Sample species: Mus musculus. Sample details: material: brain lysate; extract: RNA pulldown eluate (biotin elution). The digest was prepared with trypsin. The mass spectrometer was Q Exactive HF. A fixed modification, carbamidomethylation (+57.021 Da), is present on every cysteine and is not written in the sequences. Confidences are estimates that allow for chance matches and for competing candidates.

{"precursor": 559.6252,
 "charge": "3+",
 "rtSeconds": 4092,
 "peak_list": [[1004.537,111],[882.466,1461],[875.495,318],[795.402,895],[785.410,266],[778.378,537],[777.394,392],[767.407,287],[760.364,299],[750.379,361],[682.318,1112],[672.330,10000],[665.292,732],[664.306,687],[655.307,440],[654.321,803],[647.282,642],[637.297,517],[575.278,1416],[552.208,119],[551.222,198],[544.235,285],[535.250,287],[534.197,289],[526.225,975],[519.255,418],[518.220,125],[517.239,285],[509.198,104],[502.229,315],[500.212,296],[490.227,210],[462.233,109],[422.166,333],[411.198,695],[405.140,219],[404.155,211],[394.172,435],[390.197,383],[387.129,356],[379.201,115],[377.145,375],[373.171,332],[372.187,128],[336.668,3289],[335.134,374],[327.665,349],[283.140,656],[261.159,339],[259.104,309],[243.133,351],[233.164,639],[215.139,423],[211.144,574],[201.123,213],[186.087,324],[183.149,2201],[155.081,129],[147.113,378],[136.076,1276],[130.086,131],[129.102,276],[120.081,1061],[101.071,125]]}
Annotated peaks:
147.11 y1
390.20 y3
575.28 y5
672.33 y6
336.67 y6^2
785.41 y7
882.47 y8
261.16 b2
462.23 b4
519.26 b5
682.32 b6
795.40 b7
129.10 y1-18
130.09 y1-17
372.19 y3-18
373.17 y3-17
654.32 y6-18
655.31 y6-17
327.67 y6-18^2
767.41 y7-18
502.23 b5-17
664.31 b6-18
665.29 b6-17
777.39 b7-18
778.38 b7-17
233.16 a2
155.08 internal-PG
183.15 internal-IP-28
186.09 internal-GQ
201.12 internal-LS
211.14 internal-IP
259.10 internal-SNG
283.14 internal-PGQ
335.13 internal-NGY
411.20 internal-PGQQ
422.17 internal-SNGY
526.23 internal-PGQQD
101.07 immonium Q
120.08 immonium F
136.08 immonium Y
Possible peptides: {"FLSNGYIPIPGQQDK": 0.99}
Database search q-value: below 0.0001 | Protein match: Myosin-10 (Myh10, Q61879) | Stretches of unproven order: F1-L2, S3-N4, G11-Q12, Q13-D14